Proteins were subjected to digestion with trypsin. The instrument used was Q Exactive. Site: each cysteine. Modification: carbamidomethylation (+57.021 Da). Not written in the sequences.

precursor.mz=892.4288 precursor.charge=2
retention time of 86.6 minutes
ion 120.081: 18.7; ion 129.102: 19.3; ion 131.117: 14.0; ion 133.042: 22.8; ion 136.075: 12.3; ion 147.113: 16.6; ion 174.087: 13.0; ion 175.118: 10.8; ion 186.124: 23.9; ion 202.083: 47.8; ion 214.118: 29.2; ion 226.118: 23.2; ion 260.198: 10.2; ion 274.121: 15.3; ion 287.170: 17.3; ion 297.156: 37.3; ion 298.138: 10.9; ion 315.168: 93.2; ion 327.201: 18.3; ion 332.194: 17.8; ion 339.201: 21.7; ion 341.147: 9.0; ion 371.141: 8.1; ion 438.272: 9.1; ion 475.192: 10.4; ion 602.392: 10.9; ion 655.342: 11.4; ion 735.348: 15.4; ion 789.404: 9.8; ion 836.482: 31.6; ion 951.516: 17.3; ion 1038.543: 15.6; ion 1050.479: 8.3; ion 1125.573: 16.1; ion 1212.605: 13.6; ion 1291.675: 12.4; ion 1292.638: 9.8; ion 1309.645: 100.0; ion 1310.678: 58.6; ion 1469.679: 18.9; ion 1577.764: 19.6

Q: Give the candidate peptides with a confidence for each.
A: NSLCPSSSN[Deamidated]SFTQLLK
Probability correct: 99%
Alternatives: none

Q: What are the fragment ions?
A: 120.081 = F immonium, 129.102 = y1-H2O, 133.042 = C(cam) immonium, 147.113 = y1, 174.087 = a2, 202.083 = b2, 260.198 = y2, 274.121 = internal LC, 287.170 = a3, 297.156 = b3-H2O, 298.138 = b3-NH3, 315.168 = b3, 475.192 = b4, 602.392 = y5, 655.342 = y12^2, 735.348 = y13^2, 836.482 = y7, 951.516 = y8, 1038.543 = y9, 1125.573 = y10, 1212.605 = y11, 1291.675 = y12-H2O, 1292.638 = y12-NH3, 1309.645 = y12, 1469.679 = y13

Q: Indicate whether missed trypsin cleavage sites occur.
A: Count: 0.

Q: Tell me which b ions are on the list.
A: b2, b3 and b4.

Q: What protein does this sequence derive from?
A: CD81 antigen (Cd81, Q62745), residues 172 to 187 (not unique: other genes encoding it, 1).

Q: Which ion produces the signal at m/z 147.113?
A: m/z 147.113 corresponds to y1, i.e. the last residue (K), charge 1+.